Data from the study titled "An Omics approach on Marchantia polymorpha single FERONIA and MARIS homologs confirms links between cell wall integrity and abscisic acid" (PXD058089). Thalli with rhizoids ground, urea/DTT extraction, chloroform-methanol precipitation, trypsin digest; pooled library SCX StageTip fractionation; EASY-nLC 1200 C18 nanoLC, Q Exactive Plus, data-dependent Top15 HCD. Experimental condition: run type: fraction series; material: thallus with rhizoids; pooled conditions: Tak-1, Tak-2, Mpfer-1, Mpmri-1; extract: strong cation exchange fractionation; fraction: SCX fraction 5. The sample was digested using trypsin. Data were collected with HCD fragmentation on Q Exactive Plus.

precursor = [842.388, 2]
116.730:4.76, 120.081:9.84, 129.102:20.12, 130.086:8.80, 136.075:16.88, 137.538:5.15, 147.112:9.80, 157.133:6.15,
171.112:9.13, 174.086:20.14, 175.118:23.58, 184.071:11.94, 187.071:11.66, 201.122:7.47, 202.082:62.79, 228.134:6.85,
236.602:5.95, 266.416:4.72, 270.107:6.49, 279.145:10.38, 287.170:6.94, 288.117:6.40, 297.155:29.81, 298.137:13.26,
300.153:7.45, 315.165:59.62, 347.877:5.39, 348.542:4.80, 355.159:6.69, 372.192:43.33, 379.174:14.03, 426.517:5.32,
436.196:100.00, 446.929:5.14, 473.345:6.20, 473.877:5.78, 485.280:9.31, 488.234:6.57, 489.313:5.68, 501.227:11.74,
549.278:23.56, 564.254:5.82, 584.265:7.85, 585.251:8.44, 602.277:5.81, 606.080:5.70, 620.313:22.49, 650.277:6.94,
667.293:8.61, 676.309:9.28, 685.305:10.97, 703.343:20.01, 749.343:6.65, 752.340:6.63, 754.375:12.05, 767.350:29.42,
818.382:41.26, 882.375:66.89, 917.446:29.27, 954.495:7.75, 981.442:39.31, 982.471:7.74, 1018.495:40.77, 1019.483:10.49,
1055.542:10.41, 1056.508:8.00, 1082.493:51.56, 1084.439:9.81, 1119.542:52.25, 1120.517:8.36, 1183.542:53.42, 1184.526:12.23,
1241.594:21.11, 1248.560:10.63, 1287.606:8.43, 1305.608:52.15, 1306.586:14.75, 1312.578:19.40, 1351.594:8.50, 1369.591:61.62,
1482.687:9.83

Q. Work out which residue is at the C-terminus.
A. R, that is, arginine.

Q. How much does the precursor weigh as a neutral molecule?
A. Take the m/z, subtract 1.00728, multiply what remains by 2, and you get 1682.761 Da.

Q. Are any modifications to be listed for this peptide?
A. Yes - oxidation on M10 and oxidation on M15.

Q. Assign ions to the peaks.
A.
- internal-LG, 171.112
- a2, 174.086
- y1, 175.118
- b2-H2O, 184.071
- internal-GE, 187.071
- internal-SL, 201.122
- b2, 202.082
- internal-IGG, 228.134
- internal-GET-H2O, 270.107
- a3, 287.170
- internal-GET, 288.117
- b3-H2O, 297.155
- b3-NH3, 298.137
- internal-LGE, 300.153
- b3, 315.165
- b4-NH3, 355.159
- y3, 379.174
- y4, 436.196
- y5-CH4SO, 485.280
- b5, 501.227
- y5, 549.278
- b6-H2O, 584.265
- b6-NH3, 585.251
- b6, 602.277
- y6, 620.313
- y13²⁺, 685.305
- y7, 767.350
- y8-CH4SO, 818.382
- y8, 882.375
- y9-CH4SO, 917.446
- y9, 981.442
- y10-CH4SO, 1018.495
- y10, 1082.493
- y11-CH4SO, 1119.542
- y11, 1183.542
- b13-CH4SO, 1241.594
- b12, 1248.560
- b13, 1305.608
- y12, 1312.578
- y13-H2O, 1351.594
- y13, 1369.591
- y14, 1482.687

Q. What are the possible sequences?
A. NSLGETTVDM[+15.9949]AIGGM[+15.9949]R
Conf.: 0.99

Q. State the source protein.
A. Citrate synthase (AXG93_4776s1100, A0A176VS79), residues 56 to 71.

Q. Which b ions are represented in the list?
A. b2, b3, b5, b6, b12 and b13.